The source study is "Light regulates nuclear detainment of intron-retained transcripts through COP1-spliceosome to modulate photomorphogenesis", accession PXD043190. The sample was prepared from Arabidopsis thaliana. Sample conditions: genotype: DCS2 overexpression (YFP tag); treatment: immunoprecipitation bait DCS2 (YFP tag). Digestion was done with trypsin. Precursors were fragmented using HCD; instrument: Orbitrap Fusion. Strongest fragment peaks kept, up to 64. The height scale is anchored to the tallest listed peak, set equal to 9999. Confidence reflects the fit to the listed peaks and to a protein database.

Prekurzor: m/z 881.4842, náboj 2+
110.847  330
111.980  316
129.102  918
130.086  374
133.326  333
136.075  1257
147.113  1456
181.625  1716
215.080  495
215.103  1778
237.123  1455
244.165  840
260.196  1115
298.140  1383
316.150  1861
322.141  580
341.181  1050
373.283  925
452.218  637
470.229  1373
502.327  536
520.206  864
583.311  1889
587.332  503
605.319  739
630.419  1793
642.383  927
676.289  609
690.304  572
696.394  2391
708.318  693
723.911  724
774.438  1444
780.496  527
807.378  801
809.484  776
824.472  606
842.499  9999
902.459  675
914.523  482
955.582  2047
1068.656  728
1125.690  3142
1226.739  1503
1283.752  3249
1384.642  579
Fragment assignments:
mz,ion
147.113,y1
260.196,y2
373.283,y3
502.327,y4
630.419,y5
842.499,y7
955.582,y8
1068.656,y9
1125.690,y10
1226.739,y11
1283.752,y12
642.383,y12²⁺
723.911,y13²⁺
774.438,y14²⁺
215.103,b2
316.150,b3
129.102,y1-H2O
130.086,y1-NH3
298.140,b3-H2O
676.289,b7-H2O
902.459,b9-H2O
322.141,int TYG
341.181,int PDK
583.311,int PDKEI
696.394,int PDKEIL
136.075,imm(Y)
Candidate peptides:
* VDTYGTGLIPDKEILK: secure, 99%
Molecular formula: C80H132N18O26
Intensity explained: 75%
Bond coverage: 13 of 15
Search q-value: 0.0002
Measured neutral mass: 1760.954 Da
Termini: one end was not made by the enzyme